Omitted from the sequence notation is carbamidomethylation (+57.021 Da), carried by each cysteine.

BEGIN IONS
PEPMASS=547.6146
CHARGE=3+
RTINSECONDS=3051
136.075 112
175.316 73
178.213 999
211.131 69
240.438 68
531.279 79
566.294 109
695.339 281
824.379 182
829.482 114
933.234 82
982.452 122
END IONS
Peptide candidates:
#1 VGK[GG]FLSAEEYQQK (0.90)
Chemical formula: C73H113N19O24
Calculated monoisotopic mass: 1639.8206 Da
Explained intensity: 35%
Backbone bonds with an ion: 4 of 12
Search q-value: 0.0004
Organism: Homo sapiens
Assignments: y5 695.339, y6 824.379, y8 982.452, Y immonium 136.075, y4 566.294

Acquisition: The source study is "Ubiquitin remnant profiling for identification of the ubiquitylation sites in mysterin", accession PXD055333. The sample is from Homo sapiens. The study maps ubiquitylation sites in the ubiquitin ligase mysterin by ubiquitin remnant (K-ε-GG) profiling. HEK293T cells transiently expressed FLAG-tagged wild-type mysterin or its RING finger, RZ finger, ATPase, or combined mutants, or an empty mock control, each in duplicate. Recorded for this sample: strain: HEK293T; material: cells; genotype: mysterin RING finger mutant (H4014N) overexpression; extract: K-ε-GG ubiquitin remnant peptide enrichment. Proteolysis: trypsin. Fragment spectra were generated by HCD and measured on Orbitrap Fusion Lumos.